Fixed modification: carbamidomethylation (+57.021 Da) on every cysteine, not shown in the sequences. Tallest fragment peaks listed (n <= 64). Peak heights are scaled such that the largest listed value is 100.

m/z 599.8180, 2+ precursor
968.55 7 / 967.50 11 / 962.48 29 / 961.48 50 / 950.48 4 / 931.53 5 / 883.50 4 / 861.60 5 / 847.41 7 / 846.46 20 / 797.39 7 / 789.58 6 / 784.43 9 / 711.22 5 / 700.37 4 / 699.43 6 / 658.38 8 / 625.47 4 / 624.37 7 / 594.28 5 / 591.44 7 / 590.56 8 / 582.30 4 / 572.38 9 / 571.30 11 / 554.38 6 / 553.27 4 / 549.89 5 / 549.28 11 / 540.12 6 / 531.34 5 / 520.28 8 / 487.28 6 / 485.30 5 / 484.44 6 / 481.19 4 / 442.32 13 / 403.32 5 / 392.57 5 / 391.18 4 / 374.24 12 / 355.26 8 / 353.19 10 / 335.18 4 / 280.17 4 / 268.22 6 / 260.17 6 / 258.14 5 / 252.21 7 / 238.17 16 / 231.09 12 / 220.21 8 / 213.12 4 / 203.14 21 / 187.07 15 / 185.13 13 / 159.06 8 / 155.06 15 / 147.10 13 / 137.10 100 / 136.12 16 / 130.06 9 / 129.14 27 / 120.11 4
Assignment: TK(+8)DFQESSIK(+8)
ID confidence: 0.99
PTMs: a heavy SILAC label on K2 and a heavy SILAC label on K10
Chemical formula: C39[13C]12H83N9[15N]4O19
Theoretical neutral mass: 1197.6212 Da
Mass error: +0.2 ppm
Intensity explained: 49%
Bonds covered: 9 of 9
Protein match: BRCA1-A complex subunit RAP80 (UIMC1, Q96RL1)
Position in protein: 373-382
Neutral mass: 1197.621 Da
Order not shown by the fragments: none
Annotated peaks:
120.11	immonium F
137.10	y1-18
155.06	y1
220.21	b2-18
238.17	b2
268.22	y2
335.18	b3-18
353.19	b3
355.26	y3
442.32	y4
549.28	y9^2
553.27	y5-18
554.38	y5-17
571.30	y5
699.43	y6
846.46	y7
847.41	y7 isotope
931.53	b8
961.48	y8
962.48	y8 isotope

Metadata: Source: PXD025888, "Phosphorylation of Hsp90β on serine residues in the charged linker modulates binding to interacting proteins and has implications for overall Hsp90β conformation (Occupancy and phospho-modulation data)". Sample origin: Homo sapiens. Measurements were performed with Orbitrap Fusion as the instrument. MS2 resolution: low (0.5 m/z tolerance).